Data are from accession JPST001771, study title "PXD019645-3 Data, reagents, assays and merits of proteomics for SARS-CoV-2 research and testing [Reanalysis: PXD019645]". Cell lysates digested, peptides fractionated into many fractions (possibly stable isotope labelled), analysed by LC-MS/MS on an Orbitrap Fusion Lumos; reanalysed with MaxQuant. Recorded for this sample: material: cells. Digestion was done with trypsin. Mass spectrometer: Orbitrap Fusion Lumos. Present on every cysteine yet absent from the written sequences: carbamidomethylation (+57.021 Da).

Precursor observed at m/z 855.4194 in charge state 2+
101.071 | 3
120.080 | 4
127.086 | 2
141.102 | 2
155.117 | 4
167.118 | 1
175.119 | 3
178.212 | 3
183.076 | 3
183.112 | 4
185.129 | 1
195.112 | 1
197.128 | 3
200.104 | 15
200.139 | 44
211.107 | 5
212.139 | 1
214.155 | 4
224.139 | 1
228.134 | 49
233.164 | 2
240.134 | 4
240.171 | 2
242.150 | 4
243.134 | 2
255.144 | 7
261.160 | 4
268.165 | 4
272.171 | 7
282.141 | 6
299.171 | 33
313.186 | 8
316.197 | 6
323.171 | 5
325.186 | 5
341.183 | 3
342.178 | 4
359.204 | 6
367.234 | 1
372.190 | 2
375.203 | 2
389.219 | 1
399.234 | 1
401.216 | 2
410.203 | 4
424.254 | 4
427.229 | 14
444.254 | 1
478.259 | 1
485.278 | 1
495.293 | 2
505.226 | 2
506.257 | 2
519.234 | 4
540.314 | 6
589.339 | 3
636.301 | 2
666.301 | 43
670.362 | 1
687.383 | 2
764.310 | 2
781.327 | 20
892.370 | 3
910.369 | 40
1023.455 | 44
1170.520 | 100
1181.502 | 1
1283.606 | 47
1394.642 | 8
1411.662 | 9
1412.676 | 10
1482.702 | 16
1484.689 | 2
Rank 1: NLAQIFLEDFCSPR - very strong
Modified residues: only the fixed ones | Chemical formula: C76H116N20O23S | Monoisotopic mass: 1708.8243 Da | Share of listed intensity explained: 87% | Bonds covered: 12 of 13 | Precursor neutral mass: 1708.824 Da | Residues whose order the peaks leave open: N1-L2
Matched peaks: {"Q immonium": 101.071, "F immonium": 120.080, "y1": 175.119, "int LA": 185.129, "int AQ": 200.104, "a2": 200.139, "b2-NH3": 211.107, "int QI-CO": 214.155, "b2": 228.134, "int IF-CO": 233.164, "int QI": 242.150, "int LE": 243.134, "y2-NH3": 255.144, "int IF": 261.160, "y2": 272.171, "b3-NH3": 282.141, "b3": 299.171, "int LAQ": 313.186, "y3-NH3": 342.178, "y3": 359.204, "int QIF": 389.219, "a4": 399.234, "b4-NH3": 410.203, "b4": 427.229, "int FLED": 505.226, "y4": 519.234, "b5": 540.314, "y5": 666.301, "b6": 687.383, "y6": 781.327, "y7": 910.369, "y8": 1023.455, "y9": 1170.520, "y10": 1283.606, "y11-NH3": 1394.642, "y11": 1411.662, "y11 isotope": 1412.676, "y12": 1482.702}